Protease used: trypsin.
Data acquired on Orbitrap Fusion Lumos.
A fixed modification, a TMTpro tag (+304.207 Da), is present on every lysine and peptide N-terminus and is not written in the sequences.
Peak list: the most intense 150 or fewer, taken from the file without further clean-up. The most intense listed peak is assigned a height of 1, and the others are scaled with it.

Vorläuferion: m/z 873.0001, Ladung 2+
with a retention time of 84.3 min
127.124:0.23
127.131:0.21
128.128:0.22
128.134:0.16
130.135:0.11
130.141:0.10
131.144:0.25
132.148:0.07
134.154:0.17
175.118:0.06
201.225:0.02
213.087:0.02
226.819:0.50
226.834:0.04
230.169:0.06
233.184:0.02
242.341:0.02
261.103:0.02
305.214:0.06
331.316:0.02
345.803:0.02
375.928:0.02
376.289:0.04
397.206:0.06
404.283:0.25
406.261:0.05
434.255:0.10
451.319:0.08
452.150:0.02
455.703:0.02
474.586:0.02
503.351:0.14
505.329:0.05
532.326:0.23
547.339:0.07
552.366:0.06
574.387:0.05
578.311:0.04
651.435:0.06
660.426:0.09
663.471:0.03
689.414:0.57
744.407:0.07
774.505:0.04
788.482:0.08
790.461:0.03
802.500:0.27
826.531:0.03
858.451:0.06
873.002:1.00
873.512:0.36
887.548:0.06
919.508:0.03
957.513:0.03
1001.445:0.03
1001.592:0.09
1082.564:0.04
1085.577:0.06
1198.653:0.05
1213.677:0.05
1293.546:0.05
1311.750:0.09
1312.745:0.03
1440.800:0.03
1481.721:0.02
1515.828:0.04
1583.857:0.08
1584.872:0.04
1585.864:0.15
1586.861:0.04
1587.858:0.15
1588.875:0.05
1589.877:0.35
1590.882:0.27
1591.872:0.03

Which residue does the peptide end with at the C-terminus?
R, that is, arginine.

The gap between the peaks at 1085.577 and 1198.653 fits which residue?
The interval measures 113.076 and matches leucine or isoleucine (L/I), residue mass 113.084.

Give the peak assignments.
reporter	127.124
reporter	127.131
reporter	128.128
reporter	128.134
reporter	130.135
reporter	130.141
reporter	131.144
reporter	132.148
reporter	134.154
y1	175.118
tag ion	305.214
a1	406.261
b1	434.255
y4	532.326
b2	547.339
b3	660.426
y6	744.407
b4	788.482
y7	858.451
parent(2+)	873.002
b5	887.548
y8	957.513
b6	1001.592
y9	1085.577
y10	1198.653
b8	1213.677
y11	1311.750
y11+i	1312.745

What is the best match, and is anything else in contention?
Q[+0.9840]LIQVNPDILMR, probability 0.99

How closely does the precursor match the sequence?
Computed m/z 873.0012, giving -1.2 ppm error.

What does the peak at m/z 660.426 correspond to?
The peak at m/z 660.426 is the ion b3, which here means the first 3 residues (QLI), charge 1+.